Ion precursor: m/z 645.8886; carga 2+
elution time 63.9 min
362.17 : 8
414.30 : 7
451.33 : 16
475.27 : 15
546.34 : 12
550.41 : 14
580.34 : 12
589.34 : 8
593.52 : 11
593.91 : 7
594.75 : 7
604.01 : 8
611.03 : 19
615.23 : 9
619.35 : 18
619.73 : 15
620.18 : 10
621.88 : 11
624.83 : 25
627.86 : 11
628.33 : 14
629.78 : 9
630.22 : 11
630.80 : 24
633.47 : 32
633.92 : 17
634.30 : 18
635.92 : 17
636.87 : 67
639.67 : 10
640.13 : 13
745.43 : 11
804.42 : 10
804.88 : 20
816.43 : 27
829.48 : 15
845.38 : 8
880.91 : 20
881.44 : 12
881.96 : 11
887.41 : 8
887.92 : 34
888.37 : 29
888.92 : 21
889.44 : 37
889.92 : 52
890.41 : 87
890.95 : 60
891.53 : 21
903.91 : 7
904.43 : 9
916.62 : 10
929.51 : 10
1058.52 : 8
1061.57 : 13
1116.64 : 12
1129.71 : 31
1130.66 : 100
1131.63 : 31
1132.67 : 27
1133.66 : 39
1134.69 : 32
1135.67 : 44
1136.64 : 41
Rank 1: [+304.2071]-GLASPVSLSR 90%
Formula: C50[13C]7H100N14[15N]2O17; Explained intensity: 17%; Bonds covered: 7 of 9; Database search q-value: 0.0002; Taxon: Streptomyces formicae; Observed mass: 1289.763 Da
What each peak is:
362.17 → b1
475.27 → b2
546.34 → b3
615.23 → b4-H2O
633.47 → b4
636.87 → prec-H2O^2+
745.43 → y7
816.43 → y8
829.48 → b6
916.62 → b7
929.51 → y9
1116.64 → b9

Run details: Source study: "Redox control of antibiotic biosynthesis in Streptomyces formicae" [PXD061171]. Material from Streptomyces formicae was analysed. Sample details: material: whole-cell biomass; medium: SFM agar; time: 5 days growth. Protein digestion was performed with trypsin. Fragmentation was carried out by CID, with Orbitrap Eclipse as the instrument. Fragments were measured at unit resolution, so match them within 0.5 m/z.